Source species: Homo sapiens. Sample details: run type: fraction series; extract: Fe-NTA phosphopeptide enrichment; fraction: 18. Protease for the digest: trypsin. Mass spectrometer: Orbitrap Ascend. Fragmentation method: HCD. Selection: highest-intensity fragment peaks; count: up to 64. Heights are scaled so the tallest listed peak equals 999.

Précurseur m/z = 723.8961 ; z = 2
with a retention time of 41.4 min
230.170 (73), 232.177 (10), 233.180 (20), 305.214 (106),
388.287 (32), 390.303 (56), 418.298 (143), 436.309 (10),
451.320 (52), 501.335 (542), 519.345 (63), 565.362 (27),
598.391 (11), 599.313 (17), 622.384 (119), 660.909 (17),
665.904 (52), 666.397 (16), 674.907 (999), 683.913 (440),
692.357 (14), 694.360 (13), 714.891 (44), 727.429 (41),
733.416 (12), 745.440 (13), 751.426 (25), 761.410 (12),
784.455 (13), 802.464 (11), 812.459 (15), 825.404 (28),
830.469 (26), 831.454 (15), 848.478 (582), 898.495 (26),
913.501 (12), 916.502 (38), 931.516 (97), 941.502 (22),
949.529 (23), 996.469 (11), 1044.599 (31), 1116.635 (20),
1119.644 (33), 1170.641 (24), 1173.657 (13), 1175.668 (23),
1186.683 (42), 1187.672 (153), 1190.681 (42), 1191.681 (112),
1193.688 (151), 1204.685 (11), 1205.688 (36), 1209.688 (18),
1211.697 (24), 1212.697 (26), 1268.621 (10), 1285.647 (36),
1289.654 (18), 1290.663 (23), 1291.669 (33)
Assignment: [+304.2071]-LT[+79.9663]PEGNK[+304.2071]
Estimated confidence: 0.99
Alternatives: nothing close
Mods: a TMTpro tag on the N-terminus, phosphorylation on T2 and a TMTpro tag on K7; Chemical formula: C48[13C]14H106N11[15N]4O21P; Monoisotopic mass: 1445.7776 Da; Mass error: +0.0 ppm; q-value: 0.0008; Neutral mass: 1445.778 Da; Stretches of unproven order: none
Fragment assignments: 305.214 [intact tag]; 390.303 [a1]; 418.298 [b1]; 451.320 [y1]; 501.335 [b2-H3PO4]; 565.362 [y2]; 598.391 [b3-H3PO4]; 599.313 [b2]; 622.384 [y3]; 674.907 [precursor-H3PO4 2+]; 714.891 [precursor-H2O 2+]; 727.429 [b4-H3PO4]; 733.416 [y4-H2O]; 751.426 [y4]; 784.455 [b5-H3PO4]; 825.404 [b4]; 830.469 [y5-H2O]; 831.454 [y5-NH3]; 848.478 [y5]; 898.495 [b6-H3PO4]; 931.516 [y6-H3PO4]; 996.469 [b6]